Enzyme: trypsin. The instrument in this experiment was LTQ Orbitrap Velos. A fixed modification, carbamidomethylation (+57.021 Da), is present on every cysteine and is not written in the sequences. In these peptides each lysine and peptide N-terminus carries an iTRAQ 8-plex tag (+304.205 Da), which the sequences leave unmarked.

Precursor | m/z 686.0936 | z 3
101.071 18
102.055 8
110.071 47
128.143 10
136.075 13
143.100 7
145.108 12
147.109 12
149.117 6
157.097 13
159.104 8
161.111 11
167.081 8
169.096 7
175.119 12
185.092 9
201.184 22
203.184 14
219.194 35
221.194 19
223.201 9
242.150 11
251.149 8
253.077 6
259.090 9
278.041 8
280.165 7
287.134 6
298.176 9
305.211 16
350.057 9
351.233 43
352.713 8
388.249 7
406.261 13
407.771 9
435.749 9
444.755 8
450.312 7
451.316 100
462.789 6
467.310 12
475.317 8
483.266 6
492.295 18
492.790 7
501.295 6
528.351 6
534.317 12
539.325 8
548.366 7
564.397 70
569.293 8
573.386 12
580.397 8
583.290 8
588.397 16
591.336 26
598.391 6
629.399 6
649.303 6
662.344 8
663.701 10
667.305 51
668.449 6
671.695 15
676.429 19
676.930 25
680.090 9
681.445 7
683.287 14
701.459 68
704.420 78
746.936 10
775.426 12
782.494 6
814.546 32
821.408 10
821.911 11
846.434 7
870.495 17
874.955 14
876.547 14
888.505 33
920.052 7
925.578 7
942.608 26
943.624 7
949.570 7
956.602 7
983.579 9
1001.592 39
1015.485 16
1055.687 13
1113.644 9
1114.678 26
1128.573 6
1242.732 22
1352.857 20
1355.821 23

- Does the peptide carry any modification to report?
  Negative.

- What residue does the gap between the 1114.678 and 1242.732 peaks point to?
  A gap of 128.054 fits glutamine (Q), residue mass 128.059.

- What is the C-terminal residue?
  Lysine, written K.

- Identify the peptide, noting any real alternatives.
  - TQGLPSILQLHLK	very strong

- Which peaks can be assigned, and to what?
  101.071,imm. Q
110.071,imm. H
157.097,int PS-CO
167.081,int PS-H2O
185.092,int PS
242.150,int LQ
251.149,int LH
280.165,int LPS-H2O
298.176,int LPS
305.211,whole tag
351.233,y3^2
406.261,b1
407.771,y4^2
451.316,y1
492.295,int LQLH
528.351,y6^2
534.317,b2
564.397,y2
591.336,b3
676.429,a4
676.930,y9^2
680.090,precursor-H2O^3
701.459,y3
704.420,b4
746.936,b11^2
814.546,y4
870.495,b6-H2O
888.505,b6
925.578,y5-NH3
942.608,y5
983.579,b7-H2O
1001.592,b7
1055.687,y6
1114.678,b8
1242.732,b9
1352.857,y9
1355.821,b10

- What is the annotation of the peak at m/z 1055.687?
  m/z 1055.687 is y6: the last 6 residues (LQLHLK), charge 1+.

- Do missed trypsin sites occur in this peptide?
  No, none.

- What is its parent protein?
  Ubiquitin carboxyl-terminal hydrolase (E2E6S2), residues 246 to 258; number of other genes with the same peptide: 1.